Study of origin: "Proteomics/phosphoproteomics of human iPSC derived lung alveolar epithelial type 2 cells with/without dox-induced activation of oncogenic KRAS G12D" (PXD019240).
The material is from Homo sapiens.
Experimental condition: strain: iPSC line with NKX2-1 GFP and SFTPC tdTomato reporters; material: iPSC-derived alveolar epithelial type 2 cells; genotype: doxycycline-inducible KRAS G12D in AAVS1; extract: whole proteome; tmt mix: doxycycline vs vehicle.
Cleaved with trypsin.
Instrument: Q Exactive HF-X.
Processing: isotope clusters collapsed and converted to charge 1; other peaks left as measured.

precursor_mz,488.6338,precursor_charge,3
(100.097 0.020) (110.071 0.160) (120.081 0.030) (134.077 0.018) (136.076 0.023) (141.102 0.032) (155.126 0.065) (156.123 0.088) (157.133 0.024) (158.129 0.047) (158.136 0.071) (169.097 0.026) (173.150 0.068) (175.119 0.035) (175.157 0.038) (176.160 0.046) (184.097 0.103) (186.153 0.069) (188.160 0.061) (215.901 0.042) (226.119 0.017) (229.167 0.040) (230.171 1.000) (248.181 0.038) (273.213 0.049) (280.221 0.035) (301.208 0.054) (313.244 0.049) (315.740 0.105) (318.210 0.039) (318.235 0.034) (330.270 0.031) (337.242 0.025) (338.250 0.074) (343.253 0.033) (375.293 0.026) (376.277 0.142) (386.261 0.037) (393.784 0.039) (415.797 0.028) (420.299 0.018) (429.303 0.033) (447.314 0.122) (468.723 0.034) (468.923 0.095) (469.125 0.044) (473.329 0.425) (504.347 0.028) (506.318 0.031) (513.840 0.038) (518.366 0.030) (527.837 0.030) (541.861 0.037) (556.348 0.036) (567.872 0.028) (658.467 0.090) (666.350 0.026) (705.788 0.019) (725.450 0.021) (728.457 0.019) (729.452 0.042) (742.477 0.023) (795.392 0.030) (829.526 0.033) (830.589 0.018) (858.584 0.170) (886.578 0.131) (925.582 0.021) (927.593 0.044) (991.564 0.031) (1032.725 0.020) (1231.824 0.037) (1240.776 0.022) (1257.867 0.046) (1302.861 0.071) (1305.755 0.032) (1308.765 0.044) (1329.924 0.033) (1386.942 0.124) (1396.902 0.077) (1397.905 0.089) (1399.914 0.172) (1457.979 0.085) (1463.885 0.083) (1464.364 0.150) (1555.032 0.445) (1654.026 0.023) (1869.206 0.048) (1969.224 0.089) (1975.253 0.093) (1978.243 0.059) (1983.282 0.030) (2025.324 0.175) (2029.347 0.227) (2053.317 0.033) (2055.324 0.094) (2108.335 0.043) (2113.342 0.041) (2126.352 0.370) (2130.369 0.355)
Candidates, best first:
1) (tmt)-DMASK(tmt)PK(tmt)	75%
Fragment ions: tag ion (230.171), y1+ (376.277), y3++ (415.797), y2+ (473.329), y3+ (830.589), b5+ (991.564), p+ (1463.885)